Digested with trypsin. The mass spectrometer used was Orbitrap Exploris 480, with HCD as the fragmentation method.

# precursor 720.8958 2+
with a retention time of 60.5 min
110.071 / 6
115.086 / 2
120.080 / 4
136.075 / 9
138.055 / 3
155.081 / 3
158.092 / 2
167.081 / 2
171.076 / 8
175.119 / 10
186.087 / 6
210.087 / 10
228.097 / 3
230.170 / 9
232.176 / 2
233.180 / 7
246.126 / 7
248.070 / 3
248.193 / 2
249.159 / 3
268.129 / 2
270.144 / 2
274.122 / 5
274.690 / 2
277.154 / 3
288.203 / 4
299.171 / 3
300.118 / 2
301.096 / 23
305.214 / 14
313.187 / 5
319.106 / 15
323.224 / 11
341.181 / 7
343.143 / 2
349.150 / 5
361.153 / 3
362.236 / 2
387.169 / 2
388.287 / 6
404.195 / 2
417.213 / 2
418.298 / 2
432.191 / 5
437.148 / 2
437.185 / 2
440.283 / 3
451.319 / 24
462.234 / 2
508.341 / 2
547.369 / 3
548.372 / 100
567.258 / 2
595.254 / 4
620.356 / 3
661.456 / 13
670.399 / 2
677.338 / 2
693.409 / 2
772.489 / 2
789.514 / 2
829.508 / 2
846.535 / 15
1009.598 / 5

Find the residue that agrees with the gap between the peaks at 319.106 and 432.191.
Peak-to-peak difference 113.085; matches leucine or isoleucine (L/I), residue mass 113.084.

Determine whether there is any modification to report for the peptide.
Yes, carbamidomethylation on C3 and a TMTpro tag on K10.

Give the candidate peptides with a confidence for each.
#1 ASC[Carbamidomethyl]LYGQLPK[TMTpro]	99%

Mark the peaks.
y1 451.32
y2 548.37
y3 661.46
y4 789.51
y5 846.54
y6 1009.60
b3 319.11
b4 432.19
b5 595.25
y4-NH3 772.49
y5-NH3 829.51
b3-H2O 301.10
a4 404.20
a5 567.26
int GQ-CO 158.09
int GQ 186.09
int C[Carbamidomethyl]L-CO 246.13
int SC[Carbamidomethyl] 248.07
int LY-CO 249.16
int C[Carbamidomethyl]L 274.12
int LY 277.15
int GQL 299.17
int SC[Carbamidomethyl]L-H2O 343.14
int YGQ 349.15
int SC[Carbamidomethyl]L 361.15
int C[Carbamidomethyl]LY 437.19
int LYGQ 462.23
immonium Y 136.08
whole tag 305.21